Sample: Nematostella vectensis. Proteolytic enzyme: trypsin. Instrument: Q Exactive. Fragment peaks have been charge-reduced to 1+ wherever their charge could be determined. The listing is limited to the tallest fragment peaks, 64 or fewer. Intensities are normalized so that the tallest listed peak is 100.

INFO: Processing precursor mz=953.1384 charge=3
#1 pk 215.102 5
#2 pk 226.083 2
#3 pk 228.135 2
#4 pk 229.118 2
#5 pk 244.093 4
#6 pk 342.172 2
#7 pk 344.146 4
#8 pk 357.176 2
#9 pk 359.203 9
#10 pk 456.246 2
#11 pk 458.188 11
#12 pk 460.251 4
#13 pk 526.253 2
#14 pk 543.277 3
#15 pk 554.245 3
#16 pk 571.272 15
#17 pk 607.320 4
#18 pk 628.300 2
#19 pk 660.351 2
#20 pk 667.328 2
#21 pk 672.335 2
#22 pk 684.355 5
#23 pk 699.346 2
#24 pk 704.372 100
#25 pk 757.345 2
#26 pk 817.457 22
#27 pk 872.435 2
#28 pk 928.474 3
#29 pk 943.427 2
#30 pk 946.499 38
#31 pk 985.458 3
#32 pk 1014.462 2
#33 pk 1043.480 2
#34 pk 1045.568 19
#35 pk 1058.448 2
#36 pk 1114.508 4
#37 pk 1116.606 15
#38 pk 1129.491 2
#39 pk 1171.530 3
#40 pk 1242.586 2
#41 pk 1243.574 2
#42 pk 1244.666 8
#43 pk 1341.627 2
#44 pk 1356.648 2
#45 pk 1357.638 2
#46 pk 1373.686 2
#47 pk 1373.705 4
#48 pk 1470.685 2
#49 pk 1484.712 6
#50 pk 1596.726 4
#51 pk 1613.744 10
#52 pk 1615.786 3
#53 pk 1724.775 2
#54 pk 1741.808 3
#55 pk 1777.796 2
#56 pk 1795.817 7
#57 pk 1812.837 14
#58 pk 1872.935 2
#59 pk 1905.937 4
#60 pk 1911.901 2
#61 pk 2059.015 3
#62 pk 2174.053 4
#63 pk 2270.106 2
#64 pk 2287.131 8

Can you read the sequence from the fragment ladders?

The neutral mass of the precursor (m/z 953.1384, 3+) is 2856.393 Da.

Beginning at water plus a proton (19.018), read the y ions from the C-terminus:
y 359.203: +340.185 = a gap, not read here
y 460.251: +101.048 = T
y 607.320: +147.069 = F
y 704.372: +97.052 = P
y 817.457: +113.085 = L/I
y 946.499: +129.042 = E
y 1045.568: +99.069 = V
y 1116.606: +71.038 = A
y 1244.666: +128.060 = Q
y 1373.705: +129.039 = E
y 1872.935: +499.230 = a gap, not read here
y 2059.015: +186.080 = W
y 2174.053: +115.038 = D
y 2287.131: +113.078 = L/I
Mass difference, last y ion to MH+: 570.27 = a gap, not read here

b ladder as read from the N-terminus, with a proton (1.007) as the base:
b2 215.102: +214.095 = a gap that could be D + V
b3 344.146: +129.044 = E
b4 458.188: +114.042 = N
b5 571.272: +113.084 = L/I
b6 684.355: +113.083 = L/I
b8 985.458: +301.103 = a gap that could be D + W
b9 1114.508: +129.050 = E
b11 1356.648: +242.140 = a gap that could be E + L/I, or K + N
b12 1484.712: +128.064 = Q
b13 1613.744: +129.032 = E
b14 1741.808: +128.064 = Q
b15 1812.837: +71.029 = A
b16 1911.901: +99.064 = V

The steps fix [gap 214.095]ENLLDWE[gap 242.140]QEQAVELPFT[gap 340.185], where a mass stands for residues that they leave open. Read L as L or I.

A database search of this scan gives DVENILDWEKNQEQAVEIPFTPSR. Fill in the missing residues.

The gap of 214.095 is DV, calculated 214.095.
The gap of 242.140 is KN, calculated 242.138.
The gap of 340.185 is PSR, calculated 340.186.
The peptide's calculated mass is 2856.393 Da.

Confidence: near certain
Assigned peaks: y6 at 704.37 | y8 at 946.50 | y7 at 817.46 | y9 at 1045.57 | b5 at 571.27 | y10 at 1116.61 | b15 at 1812.84 | b4 at 458.19 | b13 at 1613.74 | y3 at 359.20 | y19 at 2287.13 | y11 at 1244.67 | b15-NH3 at 1795.82 | b12 at 1484.71 | b2 at 215.10 | b6 at 684.36 | y4 at 460.25 | y5 at 607.32 | b3 at 344.15 | y18 at 2174.05 | b13-NH3 at 1596.73 | internal EN at 244.09 | y12 at 1373.71 | b9 at 1114.51 | y17 at 2059.02 | b14 at 1741.81 | b5-NH3 at 554.25 | a5 at 543.28 | b8 at 985.46 | b14-NH3 at 1724.78 | internal VE at 229.12 | internal EN-H2O at 226.08 | y19-NH3 at 2270.11 | b6-NH3 at 667.33 | b16 at 1911.90 | y3-NH3 at 342.17 | internal NI at 228.14 | internal ENI at 357.18 | internal VENI at 456.25 | y16 at 1872.94 | b11 at 1356.65